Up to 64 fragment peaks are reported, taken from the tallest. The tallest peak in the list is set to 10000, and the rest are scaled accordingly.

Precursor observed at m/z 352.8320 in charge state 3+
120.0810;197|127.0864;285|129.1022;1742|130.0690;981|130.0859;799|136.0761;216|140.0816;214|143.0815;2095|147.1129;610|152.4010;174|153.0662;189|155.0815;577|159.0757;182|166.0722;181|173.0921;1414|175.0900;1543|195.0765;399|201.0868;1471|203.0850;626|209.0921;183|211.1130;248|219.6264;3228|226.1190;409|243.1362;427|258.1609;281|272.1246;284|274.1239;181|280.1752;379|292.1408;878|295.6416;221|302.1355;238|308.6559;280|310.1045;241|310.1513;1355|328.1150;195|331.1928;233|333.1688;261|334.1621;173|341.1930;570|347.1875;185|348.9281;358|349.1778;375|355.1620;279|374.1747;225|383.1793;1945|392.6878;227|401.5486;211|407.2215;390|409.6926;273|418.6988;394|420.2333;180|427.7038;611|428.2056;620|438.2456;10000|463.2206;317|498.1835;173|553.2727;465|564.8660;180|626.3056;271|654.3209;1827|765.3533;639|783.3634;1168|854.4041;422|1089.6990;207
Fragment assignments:
m/z 147.1129: y1 +K
m/z 341.1930: y2 +H(cam)
m/z 438.2456: y3 +P
m/z 219.6264: y3(2+)
m/z 553.2727: y4 +D
m/z 654.3209: y5 +T
m/z 783.3634: y6 +E
m/z 854.4041: y7 +A
m/z 427.7038: y7(2+)
m/z 463.2206: y8(2+) +A
m/z 203.0850: b2 +MA
m/z 274.1239: b3 +A
m/z 129.1022: y1-18
m/z 130.0859: y1-17
m/z 420.2333: y3-18
m/z 211.1130: y3-17(2+)
m/z 765.3533: y6-18
m/z 383.1793: y6-18(2+)
m/z 418.6988: y7-18(2+)
m/z 175.0900: a2
m/z 143.0815: int(AA)
m/z 173.0921: int(AE-28)
m/z 201.0868: int(AE)
m/z 272.1246: int(AAE)
m/z 292.1408: int(PH(cam))
m/z 302.1355: int(AET)
m/z 428.2056: y7(2+)+i
Peptide: MAAETDPH(cam)K
Reliability: 90%
PTMs: carbamidomethylation on H8; Formula: C43H69N13O16S; Calculated monoisotopic mass: 1055.4706 Da; Matched intensity: 75%; Bond coverage: 8 of 8; Observed mass: 1055.474 Da

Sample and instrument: The peptides result from digestion with trypsin. The measurements used Orbitrap Exploris 480 as the mass spectrometer and HCD for fragmentation.